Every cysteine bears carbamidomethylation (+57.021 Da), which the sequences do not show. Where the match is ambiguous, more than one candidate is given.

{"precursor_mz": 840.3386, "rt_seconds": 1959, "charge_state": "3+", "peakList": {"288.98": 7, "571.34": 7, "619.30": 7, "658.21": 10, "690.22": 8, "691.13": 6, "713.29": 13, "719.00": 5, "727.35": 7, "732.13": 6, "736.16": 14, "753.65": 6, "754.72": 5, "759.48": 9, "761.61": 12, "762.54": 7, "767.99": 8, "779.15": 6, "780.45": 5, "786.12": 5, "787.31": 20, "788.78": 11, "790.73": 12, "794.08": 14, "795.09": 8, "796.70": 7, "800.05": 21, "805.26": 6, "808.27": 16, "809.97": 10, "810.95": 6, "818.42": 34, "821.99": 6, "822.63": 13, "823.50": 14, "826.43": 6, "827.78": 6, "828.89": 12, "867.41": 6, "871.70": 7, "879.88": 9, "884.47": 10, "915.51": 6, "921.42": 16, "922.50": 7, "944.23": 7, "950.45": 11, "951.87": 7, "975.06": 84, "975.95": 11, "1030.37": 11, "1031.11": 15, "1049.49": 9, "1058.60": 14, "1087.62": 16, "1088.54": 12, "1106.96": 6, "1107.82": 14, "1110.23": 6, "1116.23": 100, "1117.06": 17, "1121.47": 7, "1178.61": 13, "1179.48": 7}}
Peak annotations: 619.30 y6 | 690.22 y7 | 761.61 y8 | 921.42 y9 | 1049.49 y10 | 1178.61 y11 | 658.21 y12++ | 818.42 y14++ | 975.06 y17++ | 1087.62 y19++ | 1116.23 y20++ | 787.31 y21+++ | 571.34 b5 | 884.47 b8 | 736.16 b12++ | 800.05 b13++ | 879.88 b14++ | 915.51 b15++ | 1110.23 b19++ | 759.48 b20+++ | 762.54 y8 13C | 922.50 y9 13C | 1179.48 y11 13C
ID: CKGPQPTDCCHEQCAAGCTGPK, high
Modified residues: only the fixed ones
Formula: C97H155N33O36S5
Mass error: +0.9 ppm
Matched intensity: 54%
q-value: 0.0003
Order not fixed by the main ion series: P4-Q5, P6-D8, G17-T19, P21-K22

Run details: Organism of origin: Canis lupus familiaris. Experimental condition: strain: MDCK; material: extracellular vesicles from conditioned medium; medium: MEM with 5% exosome-depleted FBS; extract: ultracentrifugation pellet, tryptic digest. The protease used was trypsin. Acquisition instrument: LTQ Orbitrap Elite. Low-resolution MS/MS; allow 0.5 m/z on fragment masses.